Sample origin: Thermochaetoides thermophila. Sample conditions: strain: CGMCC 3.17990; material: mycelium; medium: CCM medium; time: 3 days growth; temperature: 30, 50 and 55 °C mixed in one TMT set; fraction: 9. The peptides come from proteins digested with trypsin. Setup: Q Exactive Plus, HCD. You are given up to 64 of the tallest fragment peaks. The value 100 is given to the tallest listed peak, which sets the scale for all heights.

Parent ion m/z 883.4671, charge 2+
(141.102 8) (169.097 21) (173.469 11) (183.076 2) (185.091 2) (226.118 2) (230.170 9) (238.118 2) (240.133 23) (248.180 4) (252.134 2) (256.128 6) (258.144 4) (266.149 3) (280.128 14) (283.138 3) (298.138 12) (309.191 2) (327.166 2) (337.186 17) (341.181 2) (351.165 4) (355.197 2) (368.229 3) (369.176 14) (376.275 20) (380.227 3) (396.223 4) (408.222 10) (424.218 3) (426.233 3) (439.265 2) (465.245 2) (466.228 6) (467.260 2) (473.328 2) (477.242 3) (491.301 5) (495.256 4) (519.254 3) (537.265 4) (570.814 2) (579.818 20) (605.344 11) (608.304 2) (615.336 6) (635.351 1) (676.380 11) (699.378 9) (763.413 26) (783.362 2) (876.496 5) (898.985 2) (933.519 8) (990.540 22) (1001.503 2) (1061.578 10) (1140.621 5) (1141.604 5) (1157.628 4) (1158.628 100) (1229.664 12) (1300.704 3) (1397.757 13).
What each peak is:
internal PA-CO	141.102
internal PA	169.097
b2-H2O	183.076
internal SP	185.091
internal PAG	226.118
whole tag	230.170
internal SPA-H2O	238.118
internal APA	240.133
internal SPA	256.128
internal GLS	258.144
internal PAP	266.149
b3-H2O	280.128
internal PAGG	283.138
b3	298.138
internal PAPA	337.186
a4	341.181
b4-H2O	351.165
b4	369.176
y1	376.275
internal PAGGL	396.223
internal PAPAA	408.222
internal PAAPAG	465.245
b5	466.228
y2	491.301
b6-H2O	519.254
b6	537.265
y10-H2O^2	570.814
y10^2	579.818
y3	605.344
b7	608.304
y11^2	615.336
y4	676.380
y13^2	699.378
y5	763.413
y6	876.496
y7	933.519
y8	990.540
y9	1061.578
y10-H2O	1140.621
y10-NH3	1141.604
y10	1158.628
y11	1229.664
y12	1300.704
y13	1397.757
Candidate: [Acetyl]-ASPAPAAPAGGLSANDK[TMT6plex] [0.99]
Mods: acetylation on the N-terminus and a TMT 6/10/11-plex tag on K17; Matched intensity: 89%; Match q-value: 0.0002; Protein match: ATP citrate synthase (CTHT_0015950, G0S246); Protein positions: 2-18; Organism: Chaetomium thermophilum; Measured neutral mass: 1764.920 Da